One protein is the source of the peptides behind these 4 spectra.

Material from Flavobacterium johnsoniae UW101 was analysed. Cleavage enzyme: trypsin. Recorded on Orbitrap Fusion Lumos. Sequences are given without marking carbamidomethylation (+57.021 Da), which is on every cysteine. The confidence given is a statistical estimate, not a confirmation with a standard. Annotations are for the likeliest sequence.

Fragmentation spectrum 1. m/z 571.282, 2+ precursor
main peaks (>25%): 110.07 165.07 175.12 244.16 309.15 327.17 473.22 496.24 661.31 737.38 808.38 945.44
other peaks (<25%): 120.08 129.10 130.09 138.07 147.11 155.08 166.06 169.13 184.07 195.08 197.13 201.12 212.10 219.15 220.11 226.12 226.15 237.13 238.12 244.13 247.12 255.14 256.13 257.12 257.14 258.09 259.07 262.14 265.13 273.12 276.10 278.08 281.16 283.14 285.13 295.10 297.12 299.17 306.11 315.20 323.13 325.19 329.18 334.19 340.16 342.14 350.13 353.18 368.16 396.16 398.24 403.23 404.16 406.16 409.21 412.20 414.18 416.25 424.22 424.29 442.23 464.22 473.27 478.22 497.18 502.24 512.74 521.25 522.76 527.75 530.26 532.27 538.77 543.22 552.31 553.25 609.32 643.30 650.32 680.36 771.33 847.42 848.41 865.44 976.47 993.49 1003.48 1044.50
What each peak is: y6+ at 808.38, y7++ at 473.22, immonium H at 110.07, y7+ at 945.44, y5+ at 661.31, y1+ at 175.12, a2+ at 169.13, b3+ at 334.19, y4+ at 532.27, immonium F at 120.08, y3+ at 403.23, y8+ at 1044.50, y8++ at 522.76, b2+ at 197.13, y5-H2O+ at 643.30, y2-NH3+ at 273.12, y7-H2O++ at 464.22, internal HFEE at 543.22, internal FEE at 406.16, internal HFE at 414.18, internal HFE-H2O at 396.16
Sequence: PVHFEEIDR
Probability correct: 99%

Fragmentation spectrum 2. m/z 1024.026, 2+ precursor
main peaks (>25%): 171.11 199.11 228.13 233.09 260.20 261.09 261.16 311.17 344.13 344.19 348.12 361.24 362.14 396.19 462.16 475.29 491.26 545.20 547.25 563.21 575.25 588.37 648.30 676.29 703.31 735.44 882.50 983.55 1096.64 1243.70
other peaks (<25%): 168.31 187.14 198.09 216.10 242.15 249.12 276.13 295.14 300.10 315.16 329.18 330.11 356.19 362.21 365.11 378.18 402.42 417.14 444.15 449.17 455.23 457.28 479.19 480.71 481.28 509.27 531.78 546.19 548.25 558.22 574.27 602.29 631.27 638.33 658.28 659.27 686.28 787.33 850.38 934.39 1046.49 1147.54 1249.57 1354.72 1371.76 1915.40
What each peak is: internal PM[+31.9898] at 261.09, internal PM[+31.9898]SN at 462.16, y4+ at 475.29, y8+ at 983.55, y5+ at 588.37, internal PM[+31.9898]S at 348.12, b5-H2O+ at 545.20, y10+ at 1243.70, internal PM[+31.9898]SNL at 575.25, y7+ at 882.50, a2+ at 171.11, b2+ at 199.11, b5+ at 563.21, internal FLT-H2O at 344.19, b6+ at 676.29, internal PM[+31.9898]-CO at 233.09, y6+ at 735.44, y3+ at 361.24, a6+ at 648.30, y9+ at 1096.64, internal TFF at 396.19, b3+ at 362.14, internal NL at 228.13, internal INT-H2O at 311.17, internal FL at 261.16, y2+ at 260.20, internal PM[+31.9898]SNLQ at 703.31, b3-H2O+ at 344.13, y11+ at 1371.76, internal INT at 329.18, internal FF at 295.14, b5-NH3+ at 546.19, internal FLT at 362.21, internal FLTF at 509.27, internal NT at 216.10, internal SNL at 315.16, b4+ at 449.17, b7-NH3+ at 787.33, b6-NH3+ at 659.27, internal QF at 276.13, b6-H2O+ at 658.28, internal LQ at 242.15, y4-H2O+ at 457.28, b10-H2O+ at 1147.54, b8-NH3+ at 934.39, internal TF at 249.12, b9-H2O+ at 1046.49, internal NLQ at 356.19, internal TFF-H2O at 378.18, internal M[+31.9898]SN at 365.11, internal NT-H2O at 198.09, internal PM[+31.9898]S-H2O at 330.11
Sequence: TPM[+31.9898]SNLQFLTFFINTIK
Probability correct: 90%

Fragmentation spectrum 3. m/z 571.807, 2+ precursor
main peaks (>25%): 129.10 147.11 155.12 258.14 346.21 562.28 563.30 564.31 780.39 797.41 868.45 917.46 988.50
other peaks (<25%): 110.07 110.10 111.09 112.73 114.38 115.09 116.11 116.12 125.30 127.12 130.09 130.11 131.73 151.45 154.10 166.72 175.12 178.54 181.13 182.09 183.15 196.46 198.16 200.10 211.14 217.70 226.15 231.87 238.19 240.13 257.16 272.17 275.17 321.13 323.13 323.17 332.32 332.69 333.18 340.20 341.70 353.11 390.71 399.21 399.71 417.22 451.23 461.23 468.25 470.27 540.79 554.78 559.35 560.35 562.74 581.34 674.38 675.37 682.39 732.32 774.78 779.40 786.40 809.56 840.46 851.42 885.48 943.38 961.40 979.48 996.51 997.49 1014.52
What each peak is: y1-H2O+ at 129.10, precursor-NH3++ at 563.30, b7+ at 797.41, y1+ at 147.11, y3+ at 346.21, b1+ at 155.12, y8+ at 917.46, y2-NH3+ at 258.14, y5+ at 562.28, y9+ at 988.50, b5-NH3+ at 564.31, b7-NH3+ at 780.39, b8+ at 868.45, b8-NH3+ at 851.42, y1-NH3+ at 130.09, a1+ at 127.12, b4-NH3+ at 451.23, b9+ at 996.51, y6+ at 675.37, b5+ at 581.34, internal AQ at 200.10, b4+ at 468.25, y2-H2O+ at 257.16, b7-H2O+ at 779.40, b3+ at 340.20, b9-NH3+ at 979.48, a8+ at 840.46, b2+ at 226.15, b6-H2O++ at 332.69, b7++ at 399.21, b6+ at 682.39, b3-NH3+ at 323.17, y7-NH3+ at 786.40, y2+ at 275.17, y4+ at 461.23, b6-NH3++ at 333.18, b6++ at 341.70, a2+ at 198.16
Sequence: [+26.0157]-KANQLTDAQK
Probability correct: 85%

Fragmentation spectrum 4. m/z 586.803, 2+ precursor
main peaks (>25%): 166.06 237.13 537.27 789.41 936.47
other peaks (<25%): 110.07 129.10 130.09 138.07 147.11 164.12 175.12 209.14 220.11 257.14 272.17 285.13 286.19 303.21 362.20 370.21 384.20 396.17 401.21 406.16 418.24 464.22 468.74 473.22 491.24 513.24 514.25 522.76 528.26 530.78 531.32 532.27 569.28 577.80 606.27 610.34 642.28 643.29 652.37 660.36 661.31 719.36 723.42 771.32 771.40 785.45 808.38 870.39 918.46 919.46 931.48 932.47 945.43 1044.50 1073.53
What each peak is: y7+ at 936.47, b2+ at 237.13, y8++ at 537.27, y6+ at 789.41, immonium H at 110.07, a2+ at 209.14, b3+ at 384.20, y2+ at 303.21, y5+ at 660.36, y1-H2O+ at 129.10, internal HF at 285.13, y4+ at 531.32, internal HF-CO at 257.14, y7-NH3+ at 919.46, y7-H2O+ at 918.46, y6-H2O+ at 771.40, y8-H2O++ at 528.26, y1+ at 147.11, internal FEE at 406.16, y8+ at 1073.53, y3+ at 418.24, y1-NH3+ at 130.09, y7++ at 468.74, b4+ at 513.24, y2-NH3+ at 286.19, b5+ at 642.28, y3-NH3+ at 401.21, b7+ at 870.39, precursor-H2O++ at 577.80
Sequence: VHFEEIDRK
Probability correct: 99%

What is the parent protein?
Glutamine synthetase, catalytic region (Fjoh_2345, A5FHE2).

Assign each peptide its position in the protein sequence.
PVHFEEIDR (17-25), VHFEEIDRK (18-26), TPMSNLQFLTFFINTIK (361-377), KANQLTDAQK (676-685).

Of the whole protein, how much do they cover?
Together they cover 37 out of 729 residues (5%).